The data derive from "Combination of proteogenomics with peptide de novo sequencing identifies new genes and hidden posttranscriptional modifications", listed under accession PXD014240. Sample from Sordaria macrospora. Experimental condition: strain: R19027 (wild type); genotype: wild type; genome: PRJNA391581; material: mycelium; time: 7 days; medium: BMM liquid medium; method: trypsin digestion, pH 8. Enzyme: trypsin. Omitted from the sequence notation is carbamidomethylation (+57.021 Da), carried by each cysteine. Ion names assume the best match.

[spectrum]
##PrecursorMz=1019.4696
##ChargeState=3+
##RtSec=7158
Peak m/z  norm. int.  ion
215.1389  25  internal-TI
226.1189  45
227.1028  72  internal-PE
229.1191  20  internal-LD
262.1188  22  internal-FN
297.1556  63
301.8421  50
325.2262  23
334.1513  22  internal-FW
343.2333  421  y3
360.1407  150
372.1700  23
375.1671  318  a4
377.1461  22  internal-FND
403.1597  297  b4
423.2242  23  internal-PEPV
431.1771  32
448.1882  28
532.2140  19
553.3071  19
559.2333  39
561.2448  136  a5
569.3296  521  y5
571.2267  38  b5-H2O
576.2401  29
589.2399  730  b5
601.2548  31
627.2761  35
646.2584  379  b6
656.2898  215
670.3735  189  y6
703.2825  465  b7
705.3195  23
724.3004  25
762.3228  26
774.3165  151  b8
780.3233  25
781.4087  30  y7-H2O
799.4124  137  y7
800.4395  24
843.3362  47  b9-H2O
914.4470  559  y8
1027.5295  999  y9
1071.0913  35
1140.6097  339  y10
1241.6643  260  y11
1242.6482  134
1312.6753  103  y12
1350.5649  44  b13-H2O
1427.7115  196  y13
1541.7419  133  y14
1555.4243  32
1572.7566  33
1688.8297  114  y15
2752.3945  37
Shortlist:
* (pyro)-QSGFWGGASYGTWFNDATILDETPEPVK | 99%
PTMs: cyclisation to pyroglutamate on the N-terminus | Precursor neutral mass: 3055.387 Da | Order taken from the database: Q1-F4, S9-W13, P24-E25, P26-K28